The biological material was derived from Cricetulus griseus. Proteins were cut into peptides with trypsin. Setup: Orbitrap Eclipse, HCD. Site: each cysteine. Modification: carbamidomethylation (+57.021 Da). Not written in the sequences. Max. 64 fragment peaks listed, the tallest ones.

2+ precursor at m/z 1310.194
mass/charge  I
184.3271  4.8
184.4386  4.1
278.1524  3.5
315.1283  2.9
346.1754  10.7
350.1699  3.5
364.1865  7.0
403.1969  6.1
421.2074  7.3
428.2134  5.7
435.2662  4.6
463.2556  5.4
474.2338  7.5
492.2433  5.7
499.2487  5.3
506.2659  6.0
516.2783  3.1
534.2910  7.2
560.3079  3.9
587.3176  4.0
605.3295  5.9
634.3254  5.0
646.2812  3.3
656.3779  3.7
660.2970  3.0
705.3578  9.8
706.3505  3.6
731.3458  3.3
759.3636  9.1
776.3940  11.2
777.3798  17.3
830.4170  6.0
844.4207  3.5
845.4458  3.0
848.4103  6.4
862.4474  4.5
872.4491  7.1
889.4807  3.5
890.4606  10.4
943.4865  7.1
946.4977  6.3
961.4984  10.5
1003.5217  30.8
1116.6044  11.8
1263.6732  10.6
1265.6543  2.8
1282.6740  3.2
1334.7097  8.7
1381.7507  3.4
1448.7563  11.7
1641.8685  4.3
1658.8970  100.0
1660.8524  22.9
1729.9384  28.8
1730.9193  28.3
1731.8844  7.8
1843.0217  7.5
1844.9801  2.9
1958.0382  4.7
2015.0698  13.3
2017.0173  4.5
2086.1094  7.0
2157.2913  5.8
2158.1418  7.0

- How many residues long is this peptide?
  The peptide is 26 residues long.

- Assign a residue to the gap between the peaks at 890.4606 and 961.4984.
  It works out to 71.0378, which fits alanine (A) (residue mass 71.0371).

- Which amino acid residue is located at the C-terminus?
  Lysine, written K.

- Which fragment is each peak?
  m/z 278.1524: y2 +MK
m/z 506.2659: y4 +EV
m/z 634.3254: y5 +Q
m/z 705.3578: y6 +A
m/z 776.3940: y7 +A
m/z 889.4807: y8 +L
m/z 946.4977: y9 +G
m/z 1003.5217: y10 +G
m/z 1116.6044: y11 +I
m/z 1263.6732: y12 +F
m/z 1334.7097: y13 +A
m/z 1448.7563: y14 +N
m/z 1658.8970: y16 +PI
m/z 1729.9384: y17 +A
m/z 1843.0217: y18 +L
m/z 1958.0382: y19 +D
m/z 2015.0698: y20 +G
m/z 2086.1094: y21 +A
m/z 364.1865: b3 +LSY
m/z 463.2556: b4 +V
m/z 534.2910: b5 +A
m/z 605.3295: b6 +A
m/z 777.3798: b8 +GD
m/z 890.4606: b9 +L
m/z 961.4984: b10 +A
m/z 1730.9193: b18
m/z 1641.8685: y16-NH3
m/z 346.1754: b3-H2O
m/z 516.2783: b5-H2O
m/z 587.3176: b6-H2O
m/z 759.3636: b8-H2O
m/z 872.4491: b9-H2O
m/z 943.4865: b10-H2O
m/z 315.1283: int AAGD
m/z 350.1699: int SYV
m/z 421.2074: int SYVA
m/z 428.2134: int AQEV
m/z 656.3779: int PINAFI

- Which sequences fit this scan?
  LSYVAAGDLAPINAFIGGLAAQEVMK, 0.99

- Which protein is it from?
  Ubiquitin-like modifier-activating enzyme 1 (Uba1, G3IBG3), residues 386 to 411.

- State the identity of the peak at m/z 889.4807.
  mz=889.4807; ion=y8; description=the last 8 residues (LAAQEVMK), charge 1+

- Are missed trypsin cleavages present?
  It has none.

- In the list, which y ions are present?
  y2, y4, y5, y6, y7, y8, y9, y10, y11, y12, y13, y14, y16, y17, y18, y19, y20 and y21.